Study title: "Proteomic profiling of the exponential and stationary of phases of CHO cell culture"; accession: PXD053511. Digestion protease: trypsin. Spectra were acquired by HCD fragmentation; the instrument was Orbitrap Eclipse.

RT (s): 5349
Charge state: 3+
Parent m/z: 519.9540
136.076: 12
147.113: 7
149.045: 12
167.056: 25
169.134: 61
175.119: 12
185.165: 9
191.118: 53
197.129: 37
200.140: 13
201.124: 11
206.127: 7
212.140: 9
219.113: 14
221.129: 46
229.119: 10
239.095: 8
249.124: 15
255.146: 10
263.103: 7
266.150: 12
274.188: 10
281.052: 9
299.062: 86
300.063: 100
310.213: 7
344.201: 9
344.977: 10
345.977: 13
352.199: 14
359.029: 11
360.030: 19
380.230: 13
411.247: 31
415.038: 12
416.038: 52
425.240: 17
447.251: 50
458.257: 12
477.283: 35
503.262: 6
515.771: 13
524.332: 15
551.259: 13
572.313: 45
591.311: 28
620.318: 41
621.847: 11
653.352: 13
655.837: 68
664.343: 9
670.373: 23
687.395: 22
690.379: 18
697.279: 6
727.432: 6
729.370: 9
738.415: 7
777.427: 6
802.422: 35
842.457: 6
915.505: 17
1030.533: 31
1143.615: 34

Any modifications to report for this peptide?
No, there is none to report.

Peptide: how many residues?
The peptide has 13 residues.

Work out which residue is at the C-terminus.
Arginine, i.e. R.

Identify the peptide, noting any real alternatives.
1. AFPVLDIDYLHVR 99%

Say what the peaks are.
m/z 175.12: y1 +R
m/z 274.19: y2 +V
m/z 411.25: y3 +H
m/z 206.13: y3 2+
m/z 524.33: y4 +L
m/z 687.40: y5 +Y
m/z 344.20: y5 2+
m/z 802.42: y6 +D
m/z 915.51: y7 +I
m/z 458.26: y7 2+
m/z 1030.53: y8 +D
m/z 515.77: y8 2+
m/z 1143.62: y9 +L
m/z 572.31: y9 2+
m/z 621.85: y10 2+ +V
m/z 670.37: y11 2+ +P
m/z 447.25: y11 3+
m/z 219.11: b2 +AF
m/z 738.42: b7-H2O
m/z 191.12: a2
m/z 310.21: internal-PVL
m/z 425.24: internal-PVLD
m/z 653.35: internal-PVLDID
m/z 136.08: immonium Y